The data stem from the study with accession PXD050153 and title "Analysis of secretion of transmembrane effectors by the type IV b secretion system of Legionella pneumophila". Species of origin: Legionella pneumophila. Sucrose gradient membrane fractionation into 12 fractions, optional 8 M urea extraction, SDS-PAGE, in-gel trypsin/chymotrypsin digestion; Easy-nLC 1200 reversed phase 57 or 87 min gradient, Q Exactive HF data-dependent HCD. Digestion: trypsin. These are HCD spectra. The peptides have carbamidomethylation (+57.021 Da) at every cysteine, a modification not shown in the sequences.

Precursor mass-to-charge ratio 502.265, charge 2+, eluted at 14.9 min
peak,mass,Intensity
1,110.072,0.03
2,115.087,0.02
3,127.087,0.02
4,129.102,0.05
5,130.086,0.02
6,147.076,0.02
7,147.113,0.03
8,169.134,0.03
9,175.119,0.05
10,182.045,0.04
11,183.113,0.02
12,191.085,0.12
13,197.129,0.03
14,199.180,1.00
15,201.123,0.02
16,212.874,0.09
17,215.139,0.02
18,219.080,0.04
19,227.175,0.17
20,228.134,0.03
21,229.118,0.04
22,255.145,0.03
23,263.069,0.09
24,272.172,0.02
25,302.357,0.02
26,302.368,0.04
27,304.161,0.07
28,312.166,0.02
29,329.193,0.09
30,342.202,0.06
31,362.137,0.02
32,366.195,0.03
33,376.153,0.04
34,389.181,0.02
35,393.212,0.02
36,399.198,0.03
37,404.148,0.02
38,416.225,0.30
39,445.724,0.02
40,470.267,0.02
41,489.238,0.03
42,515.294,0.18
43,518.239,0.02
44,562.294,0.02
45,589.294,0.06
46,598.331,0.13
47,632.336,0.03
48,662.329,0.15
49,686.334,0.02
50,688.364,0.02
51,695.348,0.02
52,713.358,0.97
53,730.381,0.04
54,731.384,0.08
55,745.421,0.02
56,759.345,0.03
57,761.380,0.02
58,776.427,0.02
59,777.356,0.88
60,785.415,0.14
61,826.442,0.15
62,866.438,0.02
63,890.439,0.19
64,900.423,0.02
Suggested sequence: IIDM(+15.99)VSGPR, probability 99%
Matched intensity: 78%
Backbone bonds with an ion: 8 of 8
Measured neutral mass: 1002.515 Da
Peak labels: 175.119: y1+ | 199.180: a2+ | 201.123: ID-CO internal | 227.175: b2+ | 229.118: ID internal | 255.145: y2-NH3+ | 263.069: DM(+15.99) internal | 272.172: y2+ | 312.166: y3-NH3+ | 329.193: y3+ | 342.202: b3+ | 362.137: DM(+15.99)V internal | 376.153: IDM(+15.99) internal | 389.181: y7++ | 399.198: y4-NH3+ | 416.225: y4+ | 445.724: y8++ | 470.267: precursor-CH4SO++ | 489.238: b4+ | 515.294: y5+ | 598.331: y6-CH4SO+ | 662.329: y6+ | 713.358: y7-CH4SO+ | 759.345: y7-H2O+ | 777.356: y7+ | 826.442: y8-CH4SO+ | 890.439: y8+